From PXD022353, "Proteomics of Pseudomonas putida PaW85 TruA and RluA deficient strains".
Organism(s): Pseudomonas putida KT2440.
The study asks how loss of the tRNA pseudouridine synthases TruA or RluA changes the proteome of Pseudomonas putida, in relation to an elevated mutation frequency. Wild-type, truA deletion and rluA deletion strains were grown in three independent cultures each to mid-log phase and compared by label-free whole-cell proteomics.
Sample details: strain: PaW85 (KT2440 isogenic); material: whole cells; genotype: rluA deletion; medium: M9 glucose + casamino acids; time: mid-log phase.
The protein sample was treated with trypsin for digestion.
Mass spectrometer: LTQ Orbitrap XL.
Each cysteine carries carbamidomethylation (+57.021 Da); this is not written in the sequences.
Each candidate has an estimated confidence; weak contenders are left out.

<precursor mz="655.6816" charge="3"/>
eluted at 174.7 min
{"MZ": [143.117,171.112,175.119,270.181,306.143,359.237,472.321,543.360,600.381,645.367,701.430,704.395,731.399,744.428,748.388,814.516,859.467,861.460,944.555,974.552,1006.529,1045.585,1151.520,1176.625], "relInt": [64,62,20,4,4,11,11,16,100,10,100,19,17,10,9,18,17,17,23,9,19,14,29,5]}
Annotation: y1+ +R 175.119, y3+ +LA 359.237, y4+ +L 472.321, y5+ +A 543.360, y6+ +G 600.381, y7+ +T 701.430, y8+ +L 814.516, b2+ +GL 171.112, b11+ 1151.520, a2+ 143.117
Candidate peptides:
* GLADKSFSSEELTGALLAR, 90%
Molecular formula: C85H141N23O30; Calculated monoisotopic mass: 1964.0215 Da; Precursor mass error: +0.8 ppm; Share of listed intensity explained: 71%; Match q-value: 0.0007; Protein match: Glutamyl-tRNA(Gln) amidotransferase subunit A (gatA, Q88PB9); Position in protein: 12-30; Precursor neutral mass: 1964.023 Da
Looks chimeric with: TGFFQDIQLSR (2+, m/z 656.34): b3+ 306.143, y6+ 731.399, y7+ 859.467, y8+ 1006.529